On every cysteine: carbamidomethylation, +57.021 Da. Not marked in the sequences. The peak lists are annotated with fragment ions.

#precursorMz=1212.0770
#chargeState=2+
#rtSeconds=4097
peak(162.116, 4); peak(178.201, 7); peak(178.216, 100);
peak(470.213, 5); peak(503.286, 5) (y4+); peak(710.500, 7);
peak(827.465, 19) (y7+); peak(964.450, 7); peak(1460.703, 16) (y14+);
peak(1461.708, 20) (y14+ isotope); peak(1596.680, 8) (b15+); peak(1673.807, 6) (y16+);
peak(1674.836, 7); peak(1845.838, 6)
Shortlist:
1. YGK(+114.04)DATNVGDEGGFAPNILENK - tentative, 60%

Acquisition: Taxonomy: Homo sapiens. Recorded for this sample: strain: HEK293T; material: cells; genotype: mysterin wild type overexpression; extract: K-ε-GG ubiquitin remnant peptide enrichment. Digestion protease: trypsin. Mass spectrometer Orbitrap Fusion Lumos, fragmentation HCD.